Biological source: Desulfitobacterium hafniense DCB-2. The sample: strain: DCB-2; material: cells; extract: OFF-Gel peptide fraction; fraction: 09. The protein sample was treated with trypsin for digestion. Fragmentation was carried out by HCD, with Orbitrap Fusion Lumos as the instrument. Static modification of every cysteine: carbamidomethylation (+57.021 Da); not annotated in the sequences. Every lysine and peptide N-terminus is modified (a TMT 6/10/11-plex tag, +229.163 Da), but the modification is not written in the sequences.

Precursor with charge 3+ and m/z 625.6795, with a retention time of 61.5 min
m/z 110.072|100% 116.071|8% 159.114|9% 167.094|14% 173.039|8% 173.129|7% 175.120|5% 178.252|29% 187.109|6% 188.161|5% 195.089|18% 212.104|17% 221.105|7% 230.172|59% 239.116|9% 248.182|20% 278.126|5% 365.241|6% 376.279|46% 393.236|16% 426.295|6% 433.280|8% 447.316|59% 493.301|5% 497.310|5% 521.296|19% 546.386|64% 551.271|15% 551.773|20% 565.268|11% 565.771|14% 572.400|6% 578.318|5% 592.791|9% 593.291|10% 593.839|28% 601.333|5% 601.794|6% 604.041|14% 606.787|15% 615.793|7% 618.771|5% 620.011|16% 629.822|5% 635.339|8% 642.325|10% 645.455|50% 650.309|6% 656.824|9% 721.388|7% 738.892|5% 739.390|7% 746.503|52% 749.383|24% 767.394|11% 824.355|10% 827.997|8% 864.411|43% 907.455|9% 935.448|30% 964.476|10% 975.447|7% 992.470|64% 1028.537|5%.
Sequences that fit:
  YQGGNN[Deamidated]AGHTVVAK [98%]
Mods: deamidation on N6
Monoisotopic mass: 1874.0052 Da
Protein: Adenylosuccinate synthetase (purA, B8G0I5)
Protein positions: 33-46
Residues the ladder does not order: none
Fragment matches:
m/z 110.072|100%(Imm-H) 116.071|8%(?) 159.114|9%(?) 167.094|14%(int. GH-CO) 173.039|8%(?) 173.129|7%(?) 175.120|5%(?) 178.252|29%(?) 187.109|6%(?) 188.161|5%(?) 195.089|18%(int. GH) 212.104|17%(?) 221.105|7%(int. HT-H2O) 230.172|59%(tag ion) 239.116|9%(int. HT) 248.182|20%(?) 278.126|5%(?) 365.241|6%(a1) 376.279|46%(y1) 393.236|16%(b1) 426.295|6%(?) 433.280|8%(y6-H2O^2) 447.316|59%(y2) 493.301|5%(a2) 497.310|5%(y8-H2O^2) 521.296|19%(b2) 546.386|64%(y3) 551.271|15%(?) 551.773|20%(?) 565.268|11%(b9^2) 565.771|14%(b9^2+i) 572.400|6%(?) 578.318|5%(b3) 592.791|9%(?) 593.291|10%(?) 593.839|28%(?) 601.333|5%(?) 601.794|6%(?) 604.041|14%(?) 606.787|15%(b10-H2O^2) 615.793|7%(b10^2) 618.771|5%(?) 620.011|16%(?) 629.822|5%(?) 635.339|8%(b4) 642.325|10%(?) 645.455|50%(y4) 650.309|6%(?) 656.824|9%(?) 721.388|7%(a5) 738.892|5%(?) 739.390|7%(?) 746.503|52%(y5) 749.383|24%(b5) 767.394|11%(?) 824.355|10%(?) 827.997|8%(?) 864.411|43%(b6) 907.455|9%(a7) 935.448|30%(b7) 964.476|10%(a8) 975.447|7%(b8-NH3) 992.470|64%(b8) 1028.537|5%(?).